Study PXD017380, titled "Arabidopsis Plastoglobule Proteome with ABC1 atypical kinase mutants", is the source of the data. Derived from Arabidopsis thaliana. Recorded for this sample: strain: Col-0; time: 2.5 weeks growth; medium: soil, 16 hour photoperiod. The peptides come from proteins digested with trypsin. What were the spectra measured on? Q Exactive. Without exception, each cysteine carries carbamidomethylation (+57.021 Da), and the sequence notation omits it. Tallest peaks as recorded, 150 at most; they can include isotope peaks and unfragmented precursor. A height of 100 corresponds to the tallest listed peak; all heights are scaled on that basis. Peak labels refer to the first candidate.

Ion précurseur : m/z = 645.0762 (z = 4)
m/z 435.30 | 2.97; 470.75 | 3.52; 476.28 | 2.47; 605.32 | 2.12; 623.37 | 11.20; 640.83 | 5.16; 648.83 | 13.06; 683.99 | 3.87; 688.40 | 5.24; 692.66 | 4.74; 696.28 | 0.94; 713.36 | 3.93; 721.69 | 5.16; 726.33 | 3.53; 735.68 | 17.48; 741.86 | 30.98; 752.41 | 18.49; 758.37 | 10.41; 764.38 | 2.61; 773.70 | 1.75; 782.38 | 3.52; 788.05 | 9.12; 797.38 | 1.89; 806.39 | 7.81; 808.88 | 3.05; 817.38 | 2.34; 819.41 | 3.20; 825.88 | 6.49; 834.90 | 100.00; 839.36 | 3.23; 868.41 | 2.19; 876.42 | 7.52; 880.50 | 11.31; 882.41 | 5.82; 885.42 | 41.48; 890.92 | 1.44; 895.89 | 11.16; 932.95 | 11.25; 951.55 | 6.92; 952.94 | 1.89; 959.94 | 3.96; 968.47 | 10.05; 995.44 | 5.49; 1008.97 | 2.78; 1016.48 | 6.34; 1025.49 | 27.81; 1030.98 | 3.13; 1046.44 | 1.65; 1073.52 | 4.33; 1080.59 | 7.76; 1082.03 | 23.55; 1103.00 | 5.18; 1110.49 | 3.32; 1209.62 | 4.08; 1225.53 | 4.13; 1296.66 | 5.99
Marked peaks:
y_17^2 1025.49
y_18^2 1082.03
b_19^3 735.68
y_15^2 932.95
y_16^2 968.47
y_20^3 788.05
y_17-H2O^2 1016.48
y_14^2 882.41
y_6 688.40
b_19^2 1103.00
y_18^3 721.69
precursor-NH3^4 640.83
b_18^3 692.66
y_18-NH3^2 1073.52
y_16-NH3^2 959.94
y_17^3 683.99
y_8^2 470.75
b_14^2 819.41
y_13^2 808.88
y_19^3 764.38
b_15-NH3^2 868.41
Proposed peptide: SKAQINATFNRYQDDHGEEILK (99%)
Chemical formula: C111H173N33O38
Calculated monoisotopic mass: 2576.2619 Da
Cleavages seen: 12 of 21
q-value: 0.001